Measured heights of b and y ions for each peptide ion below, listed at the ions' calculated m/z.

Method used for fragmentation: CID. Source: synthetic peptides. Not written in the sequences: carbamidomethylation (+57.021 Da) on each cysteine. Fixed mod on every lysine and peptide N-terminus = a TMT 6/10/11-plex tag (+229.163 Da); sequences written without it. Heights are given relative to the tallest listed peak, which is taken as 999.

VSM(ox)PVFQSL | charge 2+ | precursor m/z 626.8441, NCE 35
219.134 | 136 [y2]; 329.239 | 151 [b1]; 347.193 | 182 [y3]; 416.271 | 45 [b2]
494.261 | 469 [y4]; 563.306 | 500 [b3]; 593.329 | 15 [y5]; 690.382 | 409 [y6]
759.427 | 999 [b5]; 837.417 | 30 [y7]; 906.496 | 500 [b6]; 924.450 | 45 [y8]
1034.554 | 409 [b7]

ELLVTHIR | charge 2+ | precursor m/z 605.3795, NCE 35
175.119 | 160 [y1]; 288.203 | 110 [y2]; 359.213 | 679 [b1]; 369.735 | 20 [y6 2+]
425.262 | 180 [y3]; 426.277 | 90 [y7 2+]; 461.782 | 999 [b6 2+]; 472.297 | 450 [b2]
518.324 | 350 [b7 2+]; 526.310 | 430 [y4]; 585.381 | 699 [b3]; 625.378 | 380 [y5]
684.449 | 609 [b4]; 738.462 | 539 [y6]; 785.497 | 789 [b5]; 851.546 | 769 [y7]
922.556 | 500 [b6]; 1035.640 | 500 [b7]

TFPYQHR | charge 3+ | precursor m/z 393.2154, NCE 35
156.593 | 30 [y2 2+]; 175.119 | 110 [y1]; 220.622 | 40 [y3 2+]; 312.178 | 330 [y2]
331.218 | 120 [b1]; 350.680 | 260 [y5 2+]; 424.214 | 60 [y6 2+]; 440.236 | 649 [y3]
478.286 | 999 [b2]; 502.264 | 90 [b6 2+]; 575.339 | 20 [b3]; 603.300 | 150 [y4]
700.353 | 20 [y5]; 738.402 | 100 [b4]; 866.461 | 30 [b5]